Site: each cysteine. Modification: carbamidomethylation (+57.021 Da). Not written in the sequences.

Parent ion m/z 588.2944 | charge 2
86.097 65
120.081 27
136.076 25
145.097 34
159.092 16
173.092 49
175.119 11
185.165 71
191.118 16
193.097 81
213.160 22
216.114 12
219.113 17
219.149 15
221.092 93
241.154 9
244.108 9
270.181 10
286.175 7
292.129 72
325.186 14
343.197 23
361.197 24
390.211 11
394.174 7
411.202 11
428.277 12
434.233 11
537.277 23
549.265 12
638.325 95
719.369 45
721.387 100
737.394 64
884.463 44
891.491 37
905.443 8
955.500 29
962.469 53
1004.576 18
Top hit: GYAFVTFTNR
ID confidence: confident, 99%
Mods: none; Molecular formula: C55H78N14O15; Monoisotopic mass: 1174.5771 Da; Matched intensity: 47%; Bond coverage: 7 of 9; Precursor neutral mass: 1174.574 Da; Order taken from the database: G1-Y2, T8-N9
Identified fragments: 120.081 Imm-F | 136.076 Imm-Y | 175.119 y1 | 191.118 int(AF-CO) | 193.097 a2 | 219.113 int(AF) | 221.092 b2 | 292.129 b3 | 390.211 y3 | 537.277 y4 | 638.325 y5 | 737.394 y6 | 884.463 y7 | 955.500 y8
Probably co-isolated: LVGWGIDTTGR [z=2] - 213.160 b2 | 270.181 b3 | 434.233 y4 | 549.265 y5 | 719.369 y7 | 905.443 y8 | 962.469 y9

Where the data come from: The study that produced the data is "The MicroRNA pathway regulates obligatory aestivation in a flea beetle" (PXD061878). The sample originates from Psylliodes chrysocephalus. Sample conditions: material: whole body, adult females (pool of 4). Proteolysis: trypsin. The fragmentation method was HCD, and the measurements were made on Q Exactive.